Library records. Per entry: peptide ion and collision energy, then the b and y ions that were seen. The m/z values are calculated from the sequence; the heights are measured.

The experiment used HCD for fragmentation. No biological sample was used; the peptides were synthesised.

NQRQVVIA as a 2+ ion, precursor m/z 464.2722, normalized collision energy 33
203.1390		28.00 = y2
243.1088		3.00 = b2
264.1379		16.00 = b4++
313.6721		18.01 = b5++
363.2063		6.00 = b6++
399.2099		5.00 = b3
527.2685		29.00 = b4
626.3369		77.98 = b5
685.4355		3.00 = y6
725.4053		100.00 = b6
838.4894		3.00 = b7

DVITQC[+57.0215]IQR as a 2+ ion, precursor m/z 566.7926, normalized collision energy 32
175.1190		32.01 = y1
215.1026		41.99 = b2
303.1775		11.00 = y2
328.1867		9.00 = b3
352.6790		4.00 = y5++
403.2029		4.00 = y6++
416.2616		8.00 = y3
429.2344		6.00 = b4
459.7449		5.00 = y7++
557.2930		9.00 = b5
576.2922		31.01 = y4
704.3508		34.01 = y5
717.3236		2.00 = b6
805.3985		100.00 = y6
918.4825		49.00 = y7

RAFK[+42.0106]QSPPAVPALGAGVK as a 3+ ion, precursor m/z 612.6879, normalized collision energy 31
147.1128		6.00 = y1
273.1634		3.00 = b4++
303.2027		2.00 = y3
356.7213		36.01 = y8++
374.2398		2.00 = y4
380.7086		15.00 = b6++
429.2350		9.00 = b7++
431.2613		10.00 = y5
477.7614		12.00 = b8++
490.3004		6.00 = y11++
513.2800		3.00 = b9++
538.8268		48.00 = y12++
544.3453		10.00 = y6
545.3195		17.00 = b4
562.8142		2.00 = b10++
615.3824		10.00 = y7
673.3780		15.00 = b5
712.4352		100.00 = y8
760.4100		58.98 = b6
811.5036		8.00 = y9
882.5407		7.00 = y10
979.5935		39.99 = y11
1025.5527		29.00 = b9
1076.6462		18.01 = y12
1124.6211		18.99 = b10

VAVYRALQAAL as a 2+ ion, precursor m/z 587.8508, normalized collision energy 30
132.1019		64.99 = y1
171.1128		96.00 = b2
203.1390		75.00 = y2
270.1812		22.00 = b3
274.1761		15.00 = y3
387.2371		5.00 = b7++
402.2347		30.00 = y4
451.2664		100.00 = b8++
486.7849		52.00 = b9++
522.3035		4.00 = b10++
589.3456		14.00 = b5
660.3828		18.01 = b6
742.4570		10.00 = y7
773.4669		60.99 = b7
901.5254		85.99 = b8
905.5203		42.99 = y8
972.5625		87.01 = b9
1004.5887		41.99 = y9
1043.5996		42.99 = b10
1075.6259		16.00 = y10

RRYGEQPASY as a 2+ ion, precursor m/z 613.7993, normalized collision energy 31
182.0812		87.16 = y1
269.1132		92.29 = y2
395.7014		84.62 = b6++
437.2031		100.00 = y4
479.7463		92.29 = b8++
523.2623		89.75 = b9++
662.3369		74.37 = b5
790.3954		53.86 = b6

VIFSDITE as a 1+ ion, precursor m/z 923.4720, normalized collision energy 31
148.0604		2.00 = y1
213.1598		100.00 = b2
249.1081		37.99 = y2
360.2282		35.01 = b3
447.2602		10.00 = b4
477.2191		3.00 = y4
562.2871		74.02 = b5
564.2512		14.00 = y5
675.3712		7.00 = b6
776.4189		6.00 = b7

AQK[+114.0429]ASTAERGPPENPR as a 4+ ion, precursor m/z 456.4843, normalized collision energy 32
136.5895		2.00 = y2++
175.1190		9.00 = y1
193.6110		1.00 = y3++
200.1030		23.00 = b2
221.6241		10.00 = b3++
272.1717		24.00 = y2
300.6586		1.00 = b5++
306.6586		3.00 = y5++
351.1825		1.00 = b6++
355.1850		3.00 = y6++
372.1915		2.00 = b10+++
374.8599		1.00 = y10+++
386.2146		30.00 = y3
442.2408		13.00 = b3
461.7463		10.00 = y8++
513.2780		6.00 = b4
515.2573		17.00 = y4
526.2676		36.01 = y9++
529.2729		7.00 = b9++
541.9448		4.00 = y14+++
557.7836		18.99 = b10++
561.7861		89.01 = y10++
600.3100		2.00 = b5
612.3100		100.00 = y5
655.8260		75.98 = y12++
691.3445		40.99 = y13++
709.3628		6.00 = y6
766.3842		15.00 = y7